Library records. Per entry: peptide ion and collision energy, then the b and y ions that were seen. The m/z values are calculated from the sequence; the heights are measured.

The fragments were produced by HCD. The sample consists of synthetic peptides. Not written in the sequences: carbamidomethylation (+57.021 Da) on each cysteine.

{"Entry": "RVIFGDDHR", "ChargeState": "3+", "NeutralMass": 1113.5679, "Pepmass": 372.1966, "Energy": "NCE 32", "peaks": [[156.593,13,"y2++"],[175.119,36,"y1"],[214.106,13,"y3++"],[256.177,46,"b2"],[271.620,4,"y4++"],[300.130,5,"y5++"],[312.178,99,"y2"],[369.261,100,"b3"],[373.664,1,"y6++"],[427.205,16,"y3"],[516.329,8,"b4"],[542.232,9,"y4"],[573.351,9,"b5"],[599.253,38,"y5"],[688.378,9,"b6"],[746.322,9,"y6"],[803.405,3,"b7"]]}

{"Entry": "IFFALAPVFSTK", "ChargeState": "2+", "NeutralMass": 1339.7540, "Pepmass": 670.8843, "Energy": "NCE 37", "peaks": [[147.113,4,"y1"],[248.160,7,"y2"],[261.160,66,"b2"],[335.193,23,"y3"],[339.695,3,"y6++"],[408.228,16,"b3"],[479.265,6,"b4"],[482.261,41,"y4"],[581.329,6,"y5"],[678.382,100,"y6"],[749.419,44,"y7"],[862.503,26,"y8"],[933.540,26,"y9"],[1080.609,26,"y10"],[1227.677,3,"y11"]]}

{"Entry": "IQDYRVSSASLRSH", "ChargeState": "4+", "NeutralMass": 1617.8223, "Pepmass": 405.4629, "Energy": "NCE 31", "peaks": [[156.077,90,"y1"],[242.150,10,"b2"],[243.109,12,"y2"],[256.651,7,"y4++"],[300.167,39,"y5++"],[335.685,23,"y6++"],[357.177,6,"b3"],[379.201,16,"y7++"],[399.210,28,"y3"],[421.558,70,"y11+++"],[422.717,9,"y8++"],[459.901,45,"y12+++"],[472.251,4,"y9++"],[502.587,3,"y13+++"],[512.294,33,"y4"],[550.302,17,"y10++"],[599.326,100,"y5"],[631.834,39,"y11++"],[670.363,36,"y6"],[676.341,16,"b5"],[689.347,35,"y12++"],[757.395,28,"y7"],[844.427,12,"y8"],[943.496,1,"y9"]]}

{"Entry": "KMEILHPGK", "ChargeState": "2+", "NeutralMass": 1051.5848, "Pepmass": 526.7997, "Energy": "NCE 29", "peaks": [[147.113,12,"y1"],[204.134,12,"y2"],[260.143,7,"b2"],[301.187,100,"y3"],[376.710,3,"b6++"],[389.185,6,"b3"],[438.246,12,"y4"],[453.747,7,"b8++"],[462.752,12,"y8++"],[502.269,5,"b4"],[551.330,10,"y5"],[615.353,7,"b5"],[664.414,12,"y6"],[752.412,60,"b6"],[793.457,42,"y7"],[906.487,7,"b8"],[924.497,56,"y8"]]}

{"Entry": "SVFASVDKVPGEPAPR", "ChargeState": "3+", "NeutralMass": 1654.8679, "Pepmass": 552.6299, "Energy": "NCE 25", "peaks": [[187.108,25,"b2"],[220.634,9,"y4++"],[334.176,17,"b3"],[362.193,44,"y7++"],[405.213,6,"b4"],[417.721,2,"b8++"],[440.262,31,"y4"],[475.775,5,"y9++"],[492.245,3,"b5"],[533.288,11,"y10++"],[569.304,2,"y5"],[582.822,12,"y11++"],[591.314,2,"b6"],[626.326,81,"y6"],[661.857,48,"y13++"],[706.341,3,"b7"],[723.378,59,"y7"],[735.391,100,"y14++"],[822.447,6,"y8"],[834.436,7,"b8"],[933.504,20,"b9"],[1216.621,2,"b12"]]}

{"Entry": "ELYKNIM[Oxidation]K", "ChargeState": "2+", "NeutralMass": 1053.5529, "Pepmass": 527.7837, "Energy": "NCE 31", "peaks": [[147.113,49,"y1"],[243.134,48,"b2"],[294.148,39,"y2"],[325.189,11,"y5++"],[406.197,4,"b3"],[406.720,56,"y6++"],[407.232,32,"y3"],[463.262,32,"y7++"],[521.275,57,"y4"],[534.292,2,"b4"],[648.335,15,"b5"],[649.370,61,"y5"],[761.419,16,"b6"],[812.433,100,"y6"],[908.455,9,"b7"],[925.518,3,"y7"]]}

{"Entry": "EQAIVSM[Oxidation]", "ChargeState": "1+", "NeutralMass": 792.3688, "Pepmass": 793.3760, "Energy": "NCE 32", "peaks": [[166.053,28,"y1"],[253.085,55,"y2"],[258.108,33,"b2"],[329.146,100,"b3"],[352.154,20,"y3"],[442.230,32,"b4"],[465.238,4,"y4"],[541.298,6,"b5"]]}

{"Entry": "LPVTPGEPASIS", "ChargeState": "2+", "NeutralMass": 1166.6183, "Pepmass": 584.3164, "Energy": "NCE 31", "peaks": [[106.050,12,"y1"],[211.144,8,"b2"],[219.134,21,"y2"],[306.166,1,"y3"],[310.213,4,"b3"],[411.260,26,"b4"],[474.256,13,"y5"],[565.334,3,"b6"],[694.377,100,"b7"],[757.373,7,"y8"],[862.467,26,"b9"],[949.499,55,"b10"],[1062.583,2,"b11"]]}

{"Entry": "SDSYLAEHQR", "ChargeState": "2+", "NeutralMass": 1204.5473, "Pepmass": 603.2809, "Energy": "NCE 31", "peaks": [[175.119,9,"y1"],[203.066,21,"b2"],[290.098,28,"b3"],[303.178,13,"y2"],[320.662,5,"y5++"],[377.204,14,"y6++"],[440.236,27,"y3"],[453.162,9,"b4"],[458.735,13,"y7++"],[502.251,26,"y8++"],[559.765,6,"y9++"],[566.246,4,"b5"],[569.279,32,"y4"],[637.283,2,"b6"],[640.316,100,"y5"],[753.400,65,"y6"],[903.384,2,"b8"],[916.464,16,"y7"],[1003.496,15,"y8"]]}

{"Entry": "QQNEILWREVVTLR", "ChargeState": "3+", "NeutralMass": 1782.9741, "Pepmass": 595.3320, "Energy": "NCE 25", "peaks": [[175.119,5,"y1"],[244.663,1,"y4++"],[257.124,7,"b2"],[288.203,2,"y2"],[389.251,6,"y3"],[436.769,20,"y7++"],[488.319,16,"y4"],[529.809,45,"y8++"],[586.351,100,"y9++"],[642.893,48,"y10++"],[707.414,20,"y11++"],[716.430,4,"y6"],[764.436,58,"y12++"],[828.465,6,"y13++"]]}

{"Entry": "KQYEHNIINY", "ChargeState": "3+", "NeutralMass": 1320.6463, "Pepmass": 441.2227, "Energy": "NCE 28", "peaks": [[182.081,33,"y1"],[296.124,5,"y2"],[343.666,5,"b5++"],[400.688,86,"b6++"],[457.230,100,"b7++"],[513.772,17,"b8++"],[522.292,1,"y4"],[549.267,1,"b4"],[570.793,16,"b9++"],[686.326,4,"b5"],[800.369,6,"b6"],[913.453,4,"b7"]]}